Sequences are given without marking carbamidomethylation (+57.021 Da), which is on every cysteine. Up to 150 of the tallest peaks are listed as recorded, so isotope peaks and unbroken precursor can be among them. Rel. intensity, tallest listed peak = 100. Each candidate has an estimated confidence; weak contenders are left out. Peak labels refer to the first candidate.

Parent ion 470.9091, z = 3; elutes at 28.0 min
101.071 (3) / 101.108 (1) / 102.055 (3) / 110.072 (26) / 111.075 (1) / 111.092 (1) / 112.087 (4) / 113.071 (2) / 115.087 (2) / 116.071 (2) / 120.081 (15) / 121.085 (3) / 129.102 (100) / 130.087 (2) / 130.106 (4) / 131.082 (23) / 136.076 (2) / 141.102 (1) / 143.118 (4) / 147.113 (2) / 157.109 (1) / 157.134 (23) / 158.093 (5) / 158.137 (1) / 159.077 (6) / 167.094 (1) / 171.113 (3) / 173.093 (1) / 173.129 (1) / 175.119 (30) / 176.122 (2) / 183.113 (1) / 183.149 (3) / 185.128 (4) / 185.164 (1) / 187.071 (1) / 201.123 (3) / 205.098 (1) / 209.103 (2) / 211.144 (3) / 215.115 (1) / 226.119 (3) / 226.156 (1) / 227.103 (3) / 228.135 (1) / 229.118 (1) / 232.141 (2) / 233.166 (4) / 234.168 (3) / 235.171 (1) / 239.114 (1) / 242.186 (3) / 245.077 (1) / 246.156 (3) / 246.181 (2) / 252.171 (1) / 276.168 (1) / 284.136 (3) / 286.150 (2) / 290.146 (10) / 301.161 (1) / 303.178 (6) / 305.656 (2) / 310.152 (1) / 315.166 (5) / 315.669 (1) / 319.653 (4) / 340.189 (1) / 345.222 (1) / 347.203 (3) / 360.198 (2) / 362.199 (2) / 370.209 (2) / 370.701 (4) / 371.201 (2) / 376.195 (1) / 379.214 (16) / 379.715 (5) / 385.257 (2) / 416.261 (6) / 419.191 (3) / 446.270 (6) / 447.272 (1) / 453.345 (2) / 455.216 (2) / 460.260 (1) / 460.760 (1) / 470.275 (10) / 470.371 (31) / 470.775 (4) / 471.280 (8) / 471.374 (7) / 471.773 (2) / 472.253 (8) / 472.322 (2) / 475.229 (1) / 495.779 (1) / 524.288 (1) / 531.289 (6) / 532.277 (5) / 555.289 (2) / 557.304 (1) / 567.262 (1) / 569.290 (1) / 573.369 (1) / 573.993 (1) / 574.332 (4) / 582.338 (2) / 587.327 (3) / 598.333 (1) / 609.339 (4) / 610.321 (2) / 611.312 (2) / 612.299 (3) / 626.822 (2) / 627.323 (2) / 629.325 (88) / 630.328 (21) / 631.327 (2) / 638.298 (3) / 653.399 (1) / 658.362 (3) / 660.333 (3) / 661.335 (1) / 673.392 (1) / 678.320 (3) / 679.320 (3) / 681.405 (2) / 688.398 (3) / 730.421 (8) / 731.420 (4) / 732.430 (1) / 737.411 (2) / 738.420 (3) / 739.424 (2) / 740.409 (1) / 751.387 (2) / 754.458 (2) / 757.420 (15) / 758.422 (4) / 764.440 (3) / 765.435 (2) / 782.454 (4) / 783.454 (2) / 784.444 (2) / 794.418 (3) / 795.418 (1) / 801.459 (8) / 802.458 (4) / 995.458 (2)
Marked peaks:
102.055	E immonium
110.072	H immonium
111.075	H immonium iso1
112.087	R-NH3 immonium
131.082	a(2)
157.109	y(1)-H2O
158.093	y(1)-NH3
159.077	b(2)
175.119	y(1)
176.122	y(1) iso1
215.115	y(2)-NH3
232.141	y(2)
284.136	b(5) 2+
286.150	y(3)-NH3
303.178	y(3)
319.653	b(6) 2+
376.195	b(7) 2+
416.261	y(4)
531.289	y(5)
567.262	b(5)
626.822	y(11) 2+
627.323	y(11) 2+ iso1
638.298	b(6)
660.333	y(6)
661.335	y(6) iso1
751.387	b(7)
995.458	b(9)
Interpretation: SAHRDALEDIAGR
Match confidence: 99%
Mods: none | Formula: C57H95N21O21 | Precursor error: +3.1 ppm | Share of listed intensity explained: 19% | Measured neutral mass: 1409.705 Da

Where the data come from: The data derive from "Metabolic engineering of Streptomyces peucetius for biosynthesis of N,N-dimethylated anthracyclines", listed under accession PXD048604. The sample was obtained from Streptomyces peucetius subsp. caesius. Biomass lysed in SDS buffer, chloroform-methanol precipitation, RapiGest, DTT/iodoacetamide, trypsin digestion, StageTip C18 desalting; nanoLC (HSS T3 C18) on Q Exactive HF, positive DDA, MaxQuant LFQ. Enzyme used for proteolysis: trypsin. Fragmentation was carried out by HCD, with Q Exactive HF as the instrument.